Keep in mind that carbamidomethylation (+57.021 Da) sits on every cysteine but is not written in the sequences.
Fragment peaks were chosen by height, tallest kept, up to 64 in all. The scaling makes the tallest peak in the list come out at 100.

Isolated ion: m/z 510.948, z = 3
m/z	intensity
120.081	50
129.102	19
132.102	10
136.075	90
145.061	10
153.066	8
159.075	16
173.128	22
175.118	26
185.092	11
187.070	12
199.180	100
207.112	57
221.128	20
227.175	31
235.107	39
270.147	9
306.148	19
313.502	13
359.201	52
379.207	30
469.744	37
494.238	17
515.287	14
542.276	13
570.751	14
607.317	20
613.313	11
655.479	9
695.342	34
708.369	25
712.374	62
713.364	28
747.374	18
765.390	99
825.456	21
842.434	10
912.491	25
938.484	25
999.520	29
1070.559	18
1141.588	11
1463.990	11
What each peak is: y1 (175.118) | y3 (359.201) | y5 (515.287) | y7 (712.374) | y8 (825.456) | y9 (912.491) | y10 (999.520) | y11 (1070.559) | y12 (1141.588) | b2 (227.175) | y4-NH3^2+ (221.128) | y7-NH3 (695.342) | a2 (199.180) | int AS (159.075) | int PS (185.092) | int YA-CO (207.112) | int YA (235.107) | immonium Y (136.075)
Ranked matches:
  LIYAASSLQS(-18.01)GVPSR	85%
PTMs: dehydration on S10 | Theoretical neutral mass: 1529.8202 Da | Bond coverage: 10 of 14 | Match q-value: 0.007 | Precursor neutral mass: 1529.822 Da

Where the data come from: Species: Homo sapiens. Recorded for this sample: material: L-PRF conditioned medium; extract: conditioned medium, 3 kDa ultrafiltration. Enzyme used for proteolysis: trypsin. These are HCD spectra acquired on LTQ Orbitrap Elite.